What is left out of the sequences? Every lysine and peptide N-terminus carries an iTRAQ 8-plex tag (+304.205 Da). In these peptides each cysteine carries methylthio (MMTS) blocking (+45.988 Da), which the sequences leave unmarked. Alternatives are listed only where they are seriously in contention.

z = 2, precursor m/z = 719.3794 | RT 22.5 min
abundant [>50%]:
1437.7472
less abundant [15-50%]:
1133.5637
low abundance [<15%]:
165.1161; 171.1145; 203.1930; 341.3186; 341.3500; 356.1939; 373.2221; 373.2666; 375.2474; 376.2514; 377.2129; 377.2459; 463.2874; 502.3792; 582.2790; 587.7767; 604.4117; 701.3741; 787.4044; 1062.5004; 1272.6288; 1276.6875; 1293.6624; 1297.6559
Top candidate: ASSTSTPEPTR (confidence 0.90)
Theoretical neutral mass: 1436.7414 Da | Precursor mass error: +2.0 ppm | Bond coverage: 4 of 10 | Protein: Protein enabled homolog (ENAH, Q8N8S7) | Organism: Homo sapiens | Neutral mass: 1436.744 Da
Assignments:
ion	m/z
y3-NH3	356.1939
y3	373.2221
b1	376.2514
b2	463.2874
y5-NH3	582.2790
y7	787.4044
y10	1062.5004

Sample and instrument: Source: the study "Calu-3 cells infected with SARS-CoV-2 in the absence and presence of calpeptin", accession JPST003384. Species of origin: Homo sapiens. The enzyme used for digestion was trypsin. Recorded on TripleTOF 5600.